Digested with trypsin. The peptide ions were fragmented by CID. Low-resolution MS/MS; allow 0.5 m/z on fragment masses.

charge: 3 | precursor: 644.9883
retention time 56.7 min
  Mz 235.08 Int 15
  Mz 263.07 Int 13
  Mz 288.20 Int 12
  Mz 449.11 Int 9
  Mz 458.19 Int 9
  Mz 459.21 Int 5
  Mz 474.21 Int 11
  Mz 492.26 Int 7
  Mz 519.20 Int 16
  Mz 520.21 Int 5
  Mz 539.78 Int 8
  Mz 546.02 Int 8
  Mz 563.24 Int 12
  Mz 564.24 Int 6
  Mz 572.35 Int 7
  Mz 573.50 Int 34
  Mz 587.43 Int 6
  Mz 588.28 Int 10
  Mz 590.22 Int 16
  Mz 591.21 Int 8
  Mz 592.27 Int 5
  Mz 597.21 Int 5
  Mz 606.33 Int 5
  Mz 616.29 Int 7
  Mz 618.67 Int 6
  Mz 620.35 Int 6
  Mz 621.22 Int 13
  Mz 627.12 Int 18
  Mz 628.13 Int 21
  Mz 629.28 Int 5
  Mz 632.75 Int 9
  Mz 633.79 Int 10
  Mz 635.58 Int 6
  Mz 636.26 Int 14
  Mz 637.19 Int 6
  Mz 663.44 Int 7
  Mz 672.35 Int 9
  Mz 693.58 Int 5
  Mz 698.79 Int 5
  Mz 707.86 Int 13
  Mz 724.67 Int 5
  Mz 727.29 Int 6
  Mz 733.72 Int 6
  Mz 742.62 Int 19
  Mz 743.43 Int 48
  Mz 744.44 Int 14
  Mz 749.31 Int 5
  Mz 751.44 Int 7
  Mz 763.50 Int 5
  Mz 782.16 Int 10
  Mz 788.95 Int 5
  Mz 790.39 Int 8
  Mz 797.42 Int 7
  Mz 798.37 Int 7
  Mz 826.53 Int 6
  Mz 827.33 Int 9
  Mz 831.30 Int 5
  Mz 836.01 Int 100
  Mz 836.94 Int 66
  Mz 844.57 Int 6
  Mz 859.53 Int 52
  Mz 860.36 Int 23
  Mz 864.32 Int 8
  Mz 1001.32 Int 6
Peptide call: YVGEPMSHLESIASSAVR
Match probability: 0.90
Modifications: none
Chemical formula: C83H133N23O28S
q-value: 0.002
Measured neutral mass: 1931.943 Da
Residues the ladder does not order: Y1-V2, G3-E4, M6-E10, S11-I12, S15-R18
Peak assignments:
235.08 → a2+
263.07 → b2+
449.11 → b4+
519.20 → y5+
520.21 → y5+ isotope
546.02 → b5+
563.24 → b10-H2O++
590.22 → y6+
591.21 → y6+ isotope
672.35 → b12++
707.86 → b13++
742.62 → y14++ or b14-H2O++
751.44 → b14++
790.39 → y8+
836.01 → y16++